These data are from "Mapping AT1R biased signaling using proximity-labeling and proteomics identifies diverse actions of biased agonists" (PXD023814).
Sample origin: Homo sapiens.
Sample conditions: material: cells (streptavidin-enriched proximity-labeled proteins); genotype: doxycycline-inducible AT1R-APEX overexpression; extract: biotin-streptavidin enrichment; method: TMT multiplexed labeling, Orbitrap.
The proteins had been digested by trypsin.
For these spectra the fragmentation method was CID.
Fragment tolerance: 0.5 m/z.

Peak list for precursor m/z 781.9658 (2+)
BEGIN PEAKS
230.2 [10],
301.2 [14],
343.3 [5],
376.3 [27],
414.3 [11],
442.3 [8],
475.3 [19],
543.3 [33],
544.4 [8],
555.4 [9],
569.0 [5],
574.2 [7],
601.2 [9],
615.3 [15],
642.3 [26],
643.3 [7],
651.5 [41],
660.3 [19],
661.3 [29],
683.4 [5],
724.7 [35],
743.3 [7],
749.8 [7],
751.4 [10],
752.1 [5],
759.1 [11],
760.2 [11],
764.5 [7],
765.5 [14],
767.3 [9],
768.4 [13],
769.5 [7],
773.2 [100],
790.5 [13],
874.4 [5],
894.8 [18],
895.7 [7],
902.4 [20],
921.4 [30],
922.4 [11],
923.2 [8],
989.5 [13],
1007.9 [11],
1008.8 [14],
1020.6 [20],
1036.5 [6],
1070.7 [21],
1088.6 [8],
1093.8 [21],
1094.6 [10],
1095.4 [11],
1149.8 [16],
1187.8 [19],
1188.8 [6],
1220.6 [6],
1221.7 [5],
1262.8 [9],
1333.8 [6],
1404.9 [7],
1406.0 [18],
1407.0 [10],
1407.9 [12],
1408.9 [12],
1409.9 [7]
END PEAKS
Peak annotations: 376.3 = y1 +K[TMT6plex], 475.3 = y2 +V, 661.3 = y4 +SV, 790.5 = y5 +E, 921.4 = y6 +M, 1020.6 = y7 +V, 1262.8 = y9 +LE, 301.2 = b1 +[TMT6plex]-A, 414.3 = b2 +L, 543.3 = b3 +E, 642.3 = b4 +V, 902.4 = b6 +ME, 989.5 = b7 +S, 1088.6 = b8 +V, 874.4 = a6, 773.2 = precursor-18^2+, 544.4 = b3 isotope, 643.3 = b4 isotope, 922.4 = y6 isotope
Peptide: [TMT6plex]-ALEVMESVVK[TMT6plex]
Confidence in the match: 99%
Other candidates: nothing close
Molecular formula: C64[13C]8H125N13[15N]2O20S
Backbone bonds with an ion: 9 of 9
Protein match: Hepatocyte growth factor-regulated tyrosine kinase substrate (HGS, O14964)
Residues: 64-73
Organism: Homo sapiens
Stretches of unproven order: none